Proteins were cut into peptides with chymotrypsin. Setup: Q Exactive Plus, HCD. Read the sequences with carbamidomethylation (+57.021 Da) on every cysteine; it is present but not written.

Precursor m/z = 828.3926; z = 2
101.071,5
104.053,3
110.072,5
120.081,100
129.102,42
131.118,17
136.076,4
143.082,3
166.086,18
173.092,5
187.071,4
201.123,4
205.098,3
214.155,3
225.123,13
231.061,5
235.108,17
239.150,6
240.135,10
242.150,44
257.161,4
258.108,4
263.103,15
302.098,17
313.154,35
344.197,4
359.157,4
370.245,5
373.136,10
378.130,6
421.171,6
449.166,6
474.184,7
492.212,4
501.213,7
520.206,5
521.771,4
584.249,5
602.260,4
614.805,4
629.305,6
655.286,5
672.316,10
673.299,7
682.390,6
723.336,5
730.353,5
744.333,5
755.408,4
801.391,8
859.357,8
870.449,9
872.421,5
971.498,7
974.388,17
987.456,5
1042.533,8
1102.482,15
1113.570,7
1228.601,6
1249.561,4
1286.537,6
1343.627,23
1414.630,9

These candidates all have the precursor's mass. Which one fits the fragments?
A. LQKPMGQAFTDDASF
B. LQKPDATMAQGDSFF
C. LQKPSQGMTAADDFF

C
The number of matched b and y ions is 5 for A, 8 for B and 17 for C.

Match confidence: near certain
Peaks accounted for:
101.071 imm Q
104.053 imm M
120.081 imm F
143.082 int. AA
166.086 y1
173.092 int. TA
187.071 int. AD
214.155 a2
225.123 b2-NH3
231.061 int. DD
235.108 int. DF-CO
242.150 b2
257.161 int. QK
258.108 int. AAD
263.103 int. DF
302.098 int. ADD
313.154 y2
359.157 int. TAAD
370.245 b3
373.136 int. AADD
378.130 int. DDF
449.166 int. ADDF
501.213 int. PSQGM
521.771 b10++
602.260 int. PSQGMT
614.805 b12++
672.316 b13++
682.390 b6
870.449 b8
971.498 b9
974.388 y9
1042.533 b10
1113.570 b11
1228.601 b12
1286.537 y12
1343.627 b13
1414.630 y13